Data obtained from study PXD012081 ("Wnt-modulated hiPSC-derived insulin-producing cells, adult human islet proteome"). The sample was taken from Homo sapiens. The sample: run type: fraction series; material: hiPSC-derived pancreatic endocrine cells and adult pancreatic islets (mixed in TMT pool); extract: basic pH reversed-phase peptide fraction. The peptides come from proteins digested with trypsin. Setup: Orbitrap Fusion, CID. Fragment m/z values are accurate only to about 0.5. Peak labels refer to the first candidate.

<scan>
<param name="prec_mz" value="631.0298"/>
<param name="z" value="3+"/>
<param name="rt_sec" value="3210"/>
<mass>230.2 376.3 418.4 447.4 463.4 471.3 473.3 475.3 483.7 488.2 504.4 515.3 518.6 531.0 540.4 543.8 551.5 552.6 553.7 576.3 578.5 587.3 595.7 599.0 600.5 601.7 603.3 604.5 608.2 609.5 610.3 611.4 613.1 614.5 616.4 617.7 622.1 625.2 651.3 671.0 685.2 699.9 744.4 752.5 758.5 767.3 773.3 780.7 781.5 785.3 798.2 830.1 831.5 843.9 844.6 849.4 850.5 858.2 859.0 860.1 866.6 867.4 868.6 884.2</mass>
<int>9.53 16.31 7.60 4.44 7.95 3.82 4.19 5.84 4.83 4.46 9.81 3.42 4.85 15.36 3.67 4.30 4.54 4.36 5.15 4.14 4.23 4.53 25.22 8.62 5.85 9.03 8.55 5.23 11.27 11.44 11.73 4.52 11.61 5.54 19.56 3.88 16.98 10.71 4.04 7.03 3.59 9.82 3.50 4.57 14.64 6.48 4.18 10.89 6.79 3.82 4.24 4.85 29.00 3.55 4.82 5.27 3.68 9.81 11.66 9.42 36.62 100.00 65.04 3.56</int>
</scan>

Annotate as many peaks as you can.
y1 +K(tmt)	376.3
y4^2+ +NC(cam)K(tmt)	504.4
y7^2+ +SFV	671.0
y8^2+ +Y	752.5
y9^2+ +G	780.7
b5	785.3
b9^2+	758.5
a4	610.3
precursor-18^3+	625.2

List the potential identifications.
(tmt)-TGYSFVNC(cam)K(tmt)K(tmt)
ID confidence: confident

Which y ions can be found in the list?
y1, y4, y7, y8 and y9.

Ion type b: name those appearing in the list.
b5 and b9.